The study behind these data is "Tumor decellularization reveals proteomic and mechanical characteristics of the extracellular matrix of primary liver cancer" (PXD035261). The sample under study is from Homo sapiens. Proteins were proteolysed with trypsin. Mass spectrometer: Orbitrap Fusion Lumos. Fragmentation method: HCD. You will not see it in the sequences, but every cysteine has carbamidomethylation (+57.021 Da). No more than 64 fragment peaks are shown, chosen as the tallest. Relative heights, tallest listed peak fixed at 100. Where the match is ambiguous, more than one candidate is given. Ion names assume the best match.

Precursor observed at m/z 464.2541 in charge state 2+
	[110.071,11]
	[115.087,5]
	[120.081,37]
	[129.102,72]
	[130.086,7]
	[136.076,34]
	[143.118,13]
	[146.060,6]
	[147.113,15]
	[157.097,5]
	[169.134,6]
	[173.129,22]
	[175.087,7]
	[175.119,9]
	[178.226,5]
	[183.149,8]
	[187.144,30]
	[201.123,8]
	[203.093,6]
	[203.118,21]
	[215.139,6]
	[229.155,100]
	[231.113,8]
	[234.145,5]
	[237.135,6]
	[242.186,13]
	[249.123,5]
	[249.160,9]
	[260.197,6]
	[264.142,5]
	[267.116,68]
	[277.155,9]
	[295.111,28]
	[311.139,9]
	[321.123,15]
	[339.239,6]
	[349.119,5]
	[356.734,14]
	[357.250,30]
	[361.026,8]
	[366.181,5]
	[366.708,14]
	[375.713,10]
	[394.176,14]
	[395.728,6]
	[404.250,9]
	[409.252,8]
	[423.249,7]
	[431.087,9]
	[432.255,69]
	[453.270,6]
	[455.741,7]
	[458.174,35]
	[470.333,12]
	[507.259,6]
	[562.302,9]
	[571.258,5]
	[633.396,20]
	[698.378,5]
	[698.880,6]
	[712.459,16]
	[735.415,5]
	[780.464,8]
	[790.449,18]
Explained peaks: y2 +PI = 229.155, y3 +K = 357.250, y4 +I = 470.333, y5 +Y = 633.396, y6 +F = 780.464, b2 +M(ox)F = 295.111, b3 +Y = 458.174, b4 +I = 571.258, y3-H2O = 339.239, b2-CH4SO = 231.113, b3-CH4SO = 394.176, b4-CH4SO = 507.259, a2 = 267.116, precursor-CH4SO^2+ = 432.255, precursor-NH3^2+ = 455.741, immonium F = 120.081, immonium Y = 136.076
Possible sequences: {"M(ox)FYIKPI": "99%"}
Molecular formula: C46H70N8O10S | Share of listed intensity explained: 49% | Bond coverage: 5 of 6 | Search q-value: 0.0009 | From protein: Leukocyte cell-derived chemotaxin-2 (LECT2, O14960) | Protein positions: 102-108 | Protein's organism: Homo sapiens | Termini: one end was not made by the enzyme